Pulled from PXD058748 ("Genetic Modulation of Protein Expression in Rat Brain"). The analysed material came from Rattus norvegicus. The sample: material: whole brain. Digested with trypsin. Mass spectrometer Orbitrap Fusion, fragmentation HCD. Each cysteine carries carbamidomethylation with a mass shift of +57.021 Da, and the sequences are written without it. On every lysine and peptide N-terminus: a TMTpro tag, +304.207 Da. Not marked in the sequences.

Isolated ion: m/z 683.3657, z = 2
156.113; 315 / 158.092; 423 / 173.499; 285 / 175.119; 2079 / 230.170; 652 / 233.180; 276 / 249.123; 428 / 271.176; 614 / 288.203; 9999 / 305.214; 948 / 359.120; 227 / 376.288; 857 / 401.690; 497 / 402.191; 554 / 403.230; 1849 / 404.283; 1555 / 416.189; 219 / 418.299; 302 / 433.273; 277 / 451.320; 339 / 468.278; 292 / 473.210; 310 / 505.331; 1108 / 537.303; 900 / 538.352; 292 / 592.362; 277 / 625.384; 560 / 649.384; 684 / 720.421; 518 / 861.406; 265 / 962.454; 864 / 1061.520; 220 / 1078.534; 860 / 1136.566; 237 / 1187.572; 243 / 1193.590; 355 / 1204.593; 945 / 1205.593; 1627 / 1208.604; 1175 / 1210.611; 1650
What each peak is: y1 (175.119) | y2 (288.203) | y3 (403.230) | y8 (861.406) | y9 (962.454) | b1 (404.283) | b2 (505.331) | b3 (592.362) | b4 (649.384) | b5 (720.421) | b8 (1078.534) | y1-NH3 (158.092) | y2-NH3 (271.176) | a1 (376.288) | int QDD (359.120) | tag ion (305.214)
Call: VTSGAQDDLR (0.99)
Modified residues: only the fixed ones | Chemical formula: C50[13C]7H97N15[15N]2O21 | Theoretical neutral mass: 1364.7220 Da | Matched intensity: 64% | Backbone bonds with an ion: 8 of 9 | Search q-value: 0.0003 | From protein: Mitochondrial inner membrane m-AAA protease component paraplegin (Spg7, Q7TT47) | Species: Rattus norvegicus | Residues whose order the peaks leave open: Q6-D7